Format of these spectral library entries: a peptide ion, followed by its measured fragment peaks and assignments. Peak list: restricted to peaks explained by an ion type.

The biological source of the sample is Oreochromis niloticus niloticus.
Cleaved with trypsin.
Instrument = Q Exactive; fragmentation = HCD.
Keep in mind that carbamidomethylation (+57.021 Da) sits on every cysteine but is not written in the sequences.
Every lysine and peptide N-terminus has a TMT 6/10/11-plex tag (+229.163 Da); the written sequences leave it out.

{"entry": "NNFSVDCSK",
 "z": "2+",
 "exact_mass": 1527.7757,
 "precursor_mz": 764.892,
 "mzs": [120.081, 230.170, 316.218, 344.213, 376.275, 430.261, 458.255, 463.308, 577.329, 605.325, 623.338, 692.356, 738.365, 755.887, 756.383, 773.414, 791.422, 837.432, 889.429, 906.451, 924.465, 1071.532, 1153.507, 1185.573],
 "intensities": [33, 999, 108, 244, 214, 89, 272, 120, 188, 175, 454, 186, 209, 78, 257, 33, 87, 103, 48, 306, 178, 91, 35, 69],
 "ion": ["Imm-F", "cleaved tag", "a1", "b1", "y1", "a2", "b2", "y2", "a3", "b3", "y3", "b4", "y4", "p-H2O(2+)", "p-NH3(2+)", "b5-H2O", "b5", "y5", "b6-NH3", "b6", "y6", "y7", "b8", "y8"]}
Confidence: 0.99

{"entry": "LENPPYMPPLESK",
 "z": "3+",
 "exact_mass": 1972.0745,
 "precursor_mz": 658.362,
 "mzs": [102.055, 104.053, 136.076, 183.149, 211.144, 230.170, 315.259, 343.254, 376.276, 401.747, 450.273, 463.308, 472.296, 558.343, 586.340, 592.351, 683.391, 705.435, 802.487, 899.538, 915.515, 943.506],
 "intensities": [101, 187, 319, 332, 235, 999, 113, 258, 566, 179, 664, 372, 215, 123, 833, 338, 132, 178, 360, 263, 112, 217],
 "ion": ["Imm-E", "Imm-M", "Imm-Y", "internal-PL-CO", "internal-PL", "cleaved tag", "a1", "b1", "y1", "y5(2+)", "y6(2+)", "y2", "b2", "a3", "b3", "y3", "b4", "y4", "y5", "y6", "a6", "b6"]}
Confidence: 0.99

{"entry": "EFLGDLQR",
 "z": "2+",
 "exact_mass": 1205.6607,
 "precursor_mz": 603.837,
 "mzs": [101.071, 112.087, 120.081, 158.092, 175.119, 230.170, 286.152, 331.217, 359.212, 416.261, 506.281, 619.364, 676.387, 791.413, 848.463, 904.498],
 "intensities": [95, 62, 295, 76, 464, 999, 67, 98, 171, 405, 128, 75, 50, 438, 82, 55],
 "ion": ["Imm-Q", "Imm-R-NH3", "Imm-F", "y1-NH3", "y1", "cleaved tag", "y2-NH3", "a1", "b1", "y3", "b2", "b3", "b4", "b5", "y7", "b6"]}
Confidence: 0.99

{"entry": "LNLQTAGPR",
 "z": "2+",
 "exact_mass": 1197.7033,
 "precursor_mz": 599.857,
 "mzs": [101.071, 112.087, 158.092, 175.119, 230.170, 255.145, 312.166, 315.259, 329.192, 343.254, 383.204, 400.227, 457.297, 501.279, 542.385, 570.381, 591.346, 629.337, 698.440, 742.419, 781.474, 799.488, 856.462, 870.525, 927.545],
 "intensities": [74, 107, 152, 211, 999, 368, 366, 209, 100, 230, 71, 76, 295, 75, 113, 192, 140, 87, 254, 98, 68, 165, 273, 129, 143],
 "ion": ["Imm-Q", "Imm-R-NH3", "y1-NH3", "y1", "cleaved tag", "y2-NH3", "y3-NH3", "a1", "y3", "b1", "y4-NH3", "y4", "b2", "y5", "a3", "b3", "p-NH3(2+)", "y6", "b4", "y7", "b5-H2O", "b5", "y8", "b6", "b7"]}
Confidence: 0.99

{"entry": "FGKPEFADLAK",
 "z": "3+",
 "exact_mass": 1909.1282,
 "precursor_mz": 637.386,
 "mzs": [230.171, 376.276, 396.263, 447.314, 509.311, 560.398, 582.846, 675.426, 675.878, 746.463, 767.457, 767.944, 876.510, 1119.630],
 "intensities": [999, 486, 124, 148, 157, 212, 63, 68, 290, 65, 78, 68, 170, 162],
 "ion": ["cleaved tag", "y1", "b3(2+)", "y2", "b5(2+)", "y3", "b6(2+)", "y4", "b8(2+)", "y5", "y10(2+)", "b10(2+)", "y6-NH3", "y8"]}
Confidence: 0.99

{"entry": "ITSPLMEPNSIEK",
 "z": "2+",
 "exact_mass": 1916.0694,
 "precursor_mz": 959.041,
 "mzs": [183.149, 211.144, 212.103, 230.170, 299.135, 315.259, 343.254, 376.275, 444.301, 471.227, 487.307, 503.339, 505.318, 513.324, 531.334, 618.403, 705.436, 713.476, 741.471, 872.510, 916.529, 950.036, 950.531, 1001.553, 1027.558, 1045.572, 1176.612, 1386.750, 1574.832],
 "intensities": [38, 52, 38, 999, 39, 284, 400, 324, 227, 41, 49, 92, 165, 65, 292, 51, 69, 56, 110, 91, 430, 42, 66, 208, 46, 60, 65, 140, 76],
 "ion": ["internal-PL-CO", "internal-PL", "internal-PN", "cleaved tag", "internal-PNS", "a1", "b1", "y1", "b2", "internal-PLME", "y2-H2O", "a3", "y2", "b3-H2O", "b3", "y3", "y4", "a5", "b5", "b6", "y6", "p-H2O(2+)", "p-NH3(2+)", "b7", "y7-H2O", "y7", "y8", "y10", "y12"]}
Confidence: 0.99